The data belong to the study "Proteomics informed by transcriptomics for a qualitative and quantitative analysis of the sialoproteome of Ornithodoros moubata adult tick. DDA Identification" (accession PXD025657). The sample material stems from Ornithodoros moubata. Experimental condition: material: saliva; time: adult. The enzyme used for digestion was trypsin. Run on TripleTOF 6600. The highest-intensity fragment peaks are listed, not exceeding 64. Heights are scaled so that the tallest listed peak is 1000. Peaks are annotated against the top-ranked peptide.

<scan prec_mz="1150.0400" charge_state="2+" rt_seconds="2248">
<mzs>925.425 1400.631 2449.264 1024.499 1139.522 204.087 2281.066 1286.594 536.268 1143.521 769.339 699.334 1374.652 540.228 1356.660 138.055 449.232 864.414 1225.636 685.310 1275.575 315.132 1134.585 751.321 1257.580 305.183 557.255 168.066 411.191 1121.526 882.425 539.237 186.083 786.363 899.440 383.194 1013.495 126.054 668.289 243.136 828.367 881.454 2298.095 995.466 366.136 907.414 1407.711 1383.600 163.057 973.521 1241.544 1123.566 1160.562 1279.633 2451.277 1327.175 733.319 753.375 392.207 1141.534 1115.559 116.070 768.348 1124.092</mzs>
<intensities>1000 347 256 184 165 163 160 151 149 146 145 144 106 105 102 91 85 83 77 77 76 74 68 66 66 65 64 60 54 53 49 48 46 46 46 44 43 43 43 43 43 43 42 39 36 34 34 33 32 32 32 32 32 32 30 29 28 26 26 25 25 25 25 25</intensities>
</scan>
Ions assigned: y3+ 305.18 | y4+ 392.21 | y5+ 449.23 | y6+ 536.27 | y7+ 699.33 | y8+ 828.37 | y9+ 925.43 | y10+ 1024.50 | y11+ 1139.52 | y12+ 1286.59 | y13+ 1400.63 | b3+ 315.13 | b5+ 557.26 | b6+ 685.31 | b7+ 786.36 | b8+ 899.44 | b9+ 1013.50 | b10+ 1160.56 | b11+ 1275.58 | b12+ 1374.65 | y9-H2O+ 907.41 | y11-H2O+ 1121.53 | y13-NH3+ 1383.60 | b4-NH3+ 411.19 | b5-H2O+ 539.24 | b5-NH3+ 540.23 | b6-NH3+ 668.29 | b7-H2O+ 768.35 | b7-NH3+ 769.34 | b8-H2O+ 881.45 | b8-NH3+ 882.43 | b9-H2O+ 995.47 | b10-NH3+ 1143.52 | b11-H2O+ 1257.58 | b12-H2O+ 1356.66 | precursor-NH3++ 1141.53 | internal EL 243.14
Best hit: QGELEQTLNFDVPEYSGSSAK
Confidence: 99%
Other possibilities: none in contention
Theoretical neutral mass: 2298.0652 Da | Precursor mass error: +0.1 ppm | Bonds covered: 15 of 20 | From protein: TEP1-F (Q8IT76) | Organism: Ornithodoros moubata | Precursor neutral mass: 2298.065 Da | Order not fixed by the main ion series: Q1-E3, L4-E5, S19-K21